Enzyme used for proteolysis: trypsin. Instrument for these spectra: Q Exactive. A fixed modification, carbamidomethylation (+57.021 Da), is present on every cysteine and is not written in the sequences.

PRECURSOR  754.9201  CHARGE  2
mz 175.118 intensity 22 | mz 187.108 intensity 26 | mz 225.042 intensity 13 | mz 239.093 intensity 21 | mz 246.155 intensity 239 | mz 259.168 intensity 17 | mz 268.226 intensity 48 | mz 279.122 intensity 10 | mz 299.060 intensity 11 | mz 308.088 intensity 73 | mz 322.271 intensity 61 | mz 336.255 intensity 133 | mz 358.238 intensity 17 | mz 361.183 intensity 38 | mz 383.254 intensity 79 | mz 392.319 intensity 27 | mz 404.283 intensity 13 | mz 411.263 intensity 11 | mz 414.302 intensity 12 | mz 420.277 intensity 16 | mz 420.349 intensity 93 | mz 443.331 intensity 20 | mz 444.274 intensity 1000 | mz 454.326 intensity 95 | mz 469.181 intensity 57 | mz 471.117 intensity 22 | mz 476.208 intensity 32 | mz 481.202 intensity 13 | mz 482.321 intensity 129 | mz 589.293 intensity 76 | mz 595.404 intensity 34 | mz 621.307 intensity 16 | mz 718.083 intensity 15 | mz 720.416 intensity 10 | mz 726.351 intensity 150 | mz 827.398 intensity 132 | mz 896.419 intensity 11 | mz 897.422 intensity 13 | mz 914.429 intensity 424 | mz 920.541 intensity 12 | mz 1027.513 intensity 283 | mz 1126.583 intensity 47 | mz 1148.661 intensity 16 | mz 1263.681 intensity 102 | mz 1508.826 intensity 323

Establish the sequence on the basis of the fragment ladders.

Neutral precursor mass: 1507.826 Da, from m/z 754.9201 at charge 2+.

From the C-terminus, the y series, with water plus one proton (19.018) as its origin:
y1 175.118: +156.100 = R
y2 246.155: +71.037 = A
y3 361.183: +115.028 = D
y4 476.208: +115.025 = D
y5 589.293: +113.085 = L/I
y6 726.351: +137.058 = H
y7 827.398: +101.047 = T
y8 914.429: +87.031 = S
y9 1027.513: +113.084 = L/I
y10 1126.583: +99.070 = V
From the final y ion to the full peptide (MH+): 382.25 = a stretch that the mass alone does not identify

b ions, from the N-terminus, starting at a proton (1.007):
b1 268.226: +267.219 = G with the terminal +210.20
b2 383.254: +115.028 = D
b3 482.321: +99.067 = V
b4 595.404: +113.083 = L/I
b? 920.541: +325.137 = a stretch that the mass alone does not identify
b? 1148.661: +228.120 = a mass that would fit D + L/I, or E + V
b? 1263.681: +115.020 = D
From the final b ion to the whole peptide (MH+ minus water): 227.14 = a mass that would fit A + R, or L/I + N, or Q + V

For the matched peptide, (myr)-GDVLSTHLDDAR, the calculated mass is 1507.825 Da. The ladders do not distinguish L from I.

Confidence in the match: fairly high, 85%
Identified fragments: 175.118 y1, 246.155 y2, 268.226 b1, 361.183 y3, 383.254 b2, 454.326 a3, 476.208 y4, 481.202 HLDD internal, 482.321 b3, 589.293 y5, 595.404 b4, 621.307 y11(2+), 726.351 y6, 827.398 y7, 896.419 y8-H2O, 897.422 y8-H2O isotope, 914.429 y8, 920.541 b7, 1027.513 y9, 1126.583 y10, 1148.661 b9, 1263.681 b10, 1508.826 precursor